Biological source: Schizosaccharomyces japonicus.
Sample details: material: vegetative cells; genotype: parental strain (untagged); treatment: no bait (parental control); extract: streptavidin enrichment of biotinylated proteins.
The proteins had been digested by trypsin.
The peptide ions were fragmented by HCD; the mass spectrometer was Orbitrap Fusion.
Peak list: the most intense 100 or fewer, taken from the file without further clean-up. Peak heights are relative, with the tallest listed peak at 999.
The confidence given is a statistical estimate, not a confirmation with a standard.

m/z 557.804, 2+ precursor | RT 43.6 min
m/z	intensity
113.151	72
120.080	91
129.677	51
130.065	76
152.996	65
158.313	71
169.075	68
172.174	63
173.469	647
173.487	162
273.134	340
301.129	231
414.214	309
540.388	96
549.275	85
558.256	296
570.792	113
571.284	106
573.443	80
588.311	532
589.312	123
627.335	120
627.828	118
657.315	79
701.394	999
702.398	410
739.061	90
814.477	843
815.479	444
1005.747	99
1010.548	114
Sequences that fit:
  NWLIAENVR 90%
Mods: none
Monoisotopic mass: 1113.5931 Da
Share of listed intensity explained: 62%
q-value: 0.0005
From protein: Phosphoribosylaminoimidazole-succinocarboxamide synthase (ade7, B6K296)
Protein positions: 259-267
Species: Schizosaccharomyces japonicus
Peak assignments:
  273.134 a2
  301.129 b2
  414.214 b3
  571.284 y5-NH3
  588.311 y5
  589.312 y5 M+1
  701.394 y6
  702.398 y6 M+1
  814.477 y7
  815.479 y7 M+1